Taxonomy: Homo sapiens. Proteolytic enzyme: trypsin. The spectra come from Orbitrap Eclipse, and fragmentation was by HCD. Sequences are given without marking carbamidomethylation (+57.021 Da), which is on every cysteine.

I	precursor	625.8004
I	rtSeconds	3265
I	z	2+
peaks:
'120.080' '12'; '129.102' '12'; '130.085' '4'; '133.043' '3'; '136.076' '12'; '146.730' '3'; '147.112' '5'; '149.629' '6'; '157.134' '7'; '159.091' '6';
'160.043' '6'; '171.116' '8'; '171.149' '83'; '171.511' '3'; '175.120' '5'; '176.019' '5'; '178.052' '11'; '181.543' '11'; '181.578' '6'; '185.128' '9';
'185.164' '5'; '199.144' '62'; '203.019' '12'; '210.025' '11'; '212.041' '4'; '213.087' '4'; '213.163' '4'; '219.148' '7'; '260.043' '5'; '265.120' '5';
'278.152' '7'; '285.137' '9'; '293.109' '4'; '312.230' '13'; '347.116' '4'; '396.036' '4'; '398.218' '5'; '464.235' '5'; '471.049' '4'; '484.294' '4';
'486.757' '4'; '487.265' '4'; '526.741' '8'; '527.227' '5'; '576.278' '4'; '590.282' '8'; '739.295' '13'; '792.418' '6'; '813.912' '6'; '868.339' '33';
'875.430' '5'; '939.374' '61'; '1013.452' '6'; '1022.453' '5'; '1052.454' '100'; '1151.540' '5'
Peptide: VVLAEDCWMK
Assignment confidence: 99%
Also possible: -
PTMs: only the fixed ones | Elemental formula: C55H87N13O16S2 | Bond coverage: 8 of 9 | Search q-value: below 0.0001 | Precursor neutral mass: 1249.586 Da | Order not fixed by the main ion series: D6-C7
Assignments: {"y1 +K": 147.112, "y2 +M": 278.152, "y3 +W": 464.235, "y5 +DC": 739.295, "y6 +E": 868.339, "y7 +A": 939.374, "y8 +L": 1052.454, "y8²⁺": 526.741, "y9 +V": 1151.540, "b2 +VV": 199.144, "b3 +L": 312.230, "y1-H2O": 129.102, "y1-NH3": 130.085, "a2": 171.149, "internal LA-CO": 157.134, "internal LA": 185.128, "imm. C(cam)": 133.043, "imm. W": 159.091}